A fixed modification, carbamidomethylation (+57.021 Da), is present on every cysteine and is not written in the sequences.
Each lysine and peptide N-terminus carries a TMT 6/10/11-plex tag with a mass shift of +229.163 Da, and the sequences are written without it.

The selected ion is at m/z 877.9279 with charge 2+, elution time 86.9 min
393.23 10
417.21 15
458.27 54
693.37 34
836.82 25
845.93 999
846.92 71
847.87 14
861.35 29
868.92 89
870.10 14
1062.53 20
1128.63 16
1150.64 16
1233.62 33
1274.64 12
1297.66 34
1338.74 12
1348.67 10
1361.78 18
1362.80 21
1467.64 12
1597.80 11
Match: IDM(+15.99)PYAASEDELR - fairly confident, 90%
PTMs: oxidation on M3 | Chemical formula: C72[13C]4H120N17[15N]O27S | Calculated monoisotopic mass: 1753.8396 Da | Protein: GTP-binding protein SAR1B (PAPYR_4898, A0ABQ8ULI3) | Position in protein: 154-166 | Taxon: Paratrimastix pyriformis | Order not fixed by the main ion series: I1-D2, M3-D10, L12-R13
Fragment annotation: 417.21 is y3, 458.27 is b2, 868.92 is precursor-H2O^2, 1297.66 is y11, 1338.74 is b10, 1467.64 is b11

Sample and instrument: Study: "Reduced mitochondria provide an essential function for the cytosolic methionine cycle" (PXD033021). Material from Paratrimastix pyriformis was analysed. Experimental condition: material: cells; tmt channels: differential centrifugation subcellular fractions (LOPIT). Protein cleavage by trypsin. Which instrument and fragmentation? Orbitrap Fusion and CID. Expect fragment mass errors of up to 0.5 m/z.